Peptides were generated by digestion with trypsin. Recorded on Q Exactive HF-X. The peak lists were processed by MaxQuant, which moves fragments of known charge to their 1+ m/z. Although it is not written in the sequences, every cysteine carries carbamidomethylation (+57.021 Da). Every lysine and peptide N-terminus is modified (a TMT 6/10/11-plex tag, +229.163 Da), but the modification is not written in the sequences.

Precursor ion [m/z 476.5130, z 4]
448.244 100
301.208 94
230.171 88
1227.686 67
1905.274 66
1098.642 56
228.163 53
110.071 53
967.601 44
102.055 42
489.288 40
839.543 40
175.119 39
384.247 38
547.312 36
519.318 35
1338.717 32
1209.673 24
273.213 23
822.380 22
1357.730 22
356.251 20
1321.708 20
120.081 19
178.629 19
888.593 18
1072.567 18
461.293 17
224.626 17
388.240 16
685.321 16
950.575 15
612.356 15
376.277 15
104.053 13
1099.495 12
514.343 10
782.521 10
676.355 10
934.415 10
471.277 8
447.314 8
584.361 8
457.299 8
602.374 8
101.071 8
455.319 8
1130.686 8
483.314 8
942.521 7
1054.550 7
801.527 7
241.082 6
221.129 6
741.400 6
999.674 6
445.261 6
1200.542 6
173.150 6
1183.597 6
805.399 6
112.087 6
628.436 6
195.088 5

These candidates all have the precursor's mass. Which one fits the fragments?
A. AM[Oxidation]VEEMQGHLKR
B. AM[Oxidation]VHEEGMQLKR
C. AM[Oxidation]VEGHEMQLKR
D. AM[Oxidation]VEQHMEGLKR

A, which is AM[Oxidation]VEEMQGHLKR.

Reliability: 0.99
Explained peaks: 101.071 is Q immonium; 102.055 is E immonium; 104.053 is M immonium; 110.071 is H immonium; 112.087 is R-NH3 immonium; 175.119 is y1; 195.088 is int GH; 230.171 is whole tag; 273.213 is a1; 301.208 is b1; 384.247 is b2-CH4SO; 448.244 is b2; 483.314 is b3-CH4SO; 519.318 is a3; 547.312 is b3; 612.356 is b4-CH4SO; 628.436 is y3-NH3; 676.355 is b4; 741.400 is b5-CH4SO; 782.521 is y4; 805.399 is b5; 839.543 is y5; 950.575 is y6-NH3; 967.601 is y6; 1098.642 is y7; 1209.673 is y8-H2O; 1227.686 is y8; 1338.717 is y9-H2O